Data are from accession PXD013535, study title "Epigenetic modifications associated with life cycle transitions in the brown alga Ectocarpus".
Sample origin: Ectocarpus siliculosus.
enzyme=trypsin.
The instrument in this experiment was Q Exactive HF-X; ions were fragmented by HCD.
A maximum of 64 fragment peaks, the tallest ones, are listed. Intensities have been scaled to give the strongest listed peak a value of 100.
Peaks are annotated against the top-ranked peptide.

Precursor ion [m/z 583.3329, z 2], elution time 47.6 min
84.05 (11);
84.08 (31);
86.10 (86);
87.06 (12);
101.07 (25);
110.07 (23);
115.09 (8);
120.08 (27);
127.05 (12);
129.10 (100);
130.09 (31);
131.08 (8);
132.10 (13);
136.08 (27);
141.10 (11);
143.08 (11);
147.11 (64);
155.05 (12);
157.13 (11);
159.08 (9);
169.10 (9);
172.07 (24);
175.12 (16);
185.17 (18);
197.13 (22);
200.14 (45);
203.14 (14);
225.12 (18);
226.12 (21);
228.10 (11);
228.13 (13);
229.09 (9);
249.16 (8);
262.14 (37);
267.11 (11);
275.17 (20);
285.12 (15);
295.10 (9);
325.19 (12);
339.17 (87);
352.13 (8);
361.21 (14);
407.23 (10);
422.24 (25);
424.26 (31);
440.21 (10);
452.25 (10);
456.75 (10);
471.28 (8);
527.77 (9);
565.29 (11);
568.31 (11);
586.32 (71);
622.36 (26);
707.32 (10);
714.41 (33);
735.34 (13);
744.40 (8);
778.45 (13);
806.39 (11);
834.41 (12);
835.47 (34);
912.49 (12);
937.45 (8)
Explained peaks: 147.11 is y1 +K, 262.14 is y2 +D, 361.21 is y3 +V, 586.32 is y5 +PQ, 714.41 is y6 +K, 471.28 is y8 2+ +NI, 225.12 is b2 +(-17.03)-QL, 339.17 is b3 +N, 452.25 is b4 +I, 129.10 is y1-H2O, 130.09 is y1-NH3, 568.31 is y5-H2O, 84.05 is a1, 197.13 is a2, 424.26 is a4, 325.19 is int(PQV), 440.21 is int(PQVD), 84.08 is imm K-NH3, 86.10 is imm L/I, 87.06 is imm N, 101.07 is imm Q
Best candidate: (-17.03)-QLNIKPQVDK
Certainty: very high, 99%
Other contenders: -
Modified residues: cyclisation to pyroglutamate on the N-terminus; Error: +0.8 ppm; Explained intensity: 53%; Cleavages seen: 7 of 9; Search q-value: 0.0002; Protein: Adenosylhomocysteinase (SAH1, D7G8Q4); Protein positions: 362-371
Probable second peptide in the scan: GNGTGGVSIFGAK, charge 2, m/z 582.81; its peaks: 172.07 is b2, 229.09 is b3, 275.17 is y3, 422.24 is y4, 622.36 is y6, 778.45 is y8, 835.47 is y9